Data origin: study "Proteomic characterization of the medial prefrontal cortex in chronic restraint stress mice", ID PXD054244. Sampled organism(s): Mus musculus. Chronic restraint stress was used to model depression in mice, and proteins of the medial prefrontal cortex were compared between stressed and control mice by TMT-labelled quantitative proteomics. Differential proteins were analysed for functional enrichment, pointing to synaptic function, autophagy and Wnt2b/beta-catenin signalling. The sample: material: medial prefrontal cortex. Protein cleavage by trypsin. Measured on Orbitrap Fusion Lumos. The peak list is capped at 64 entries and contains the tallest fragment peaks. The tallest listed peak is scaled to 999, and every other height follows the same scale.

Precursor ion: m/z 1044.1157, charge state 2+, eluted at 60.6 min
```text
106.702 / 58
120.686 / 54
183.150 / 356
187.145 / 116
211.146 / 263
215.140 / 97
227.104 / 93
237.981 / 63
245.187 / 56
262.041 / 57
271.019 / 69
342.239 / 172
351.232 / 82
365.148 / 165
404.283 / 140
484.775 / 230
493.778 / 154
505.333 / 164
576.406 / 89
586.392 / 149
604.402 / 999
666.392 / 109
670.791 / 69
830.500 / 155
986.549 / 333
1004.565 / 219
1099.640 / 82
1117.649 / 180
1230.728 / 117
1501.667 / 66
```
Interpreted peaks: 245.187 y2 +LL; 342.239 y3 +P; 404.283 b1 +(tmtpro)-V; 505.333 b2 +T; 604.402 b3 +V; 830.500 b5 +PE; 1004.565 b7 +SS; 1117.649 b8 +L; 1230.728 b9 +I; 586.392 b3-H2O; 986.549 b7-H2O; 1099.640 b8-H2O; 576.406 a3; 183.150 internal-PL-CO; 187.145 internal-IT-CO; 211.146 internal-PL; 215.140 internal-IT; 227.104 internal-PE
Best candidate: (tmtpro)-VTVPESSLITLETAPLL
Probability correct: 0.99
Mods: a TMTpro tag on the N-terminus
Calculated monoisotopic mass: 2086.2098 Da
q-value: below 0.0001
Source protein: Transmembrane protein 115 (Tmem115, Q9WUH1)
Protein positions: 334-350
Residues whose order the peaks leave open: P4-E5, T10-A14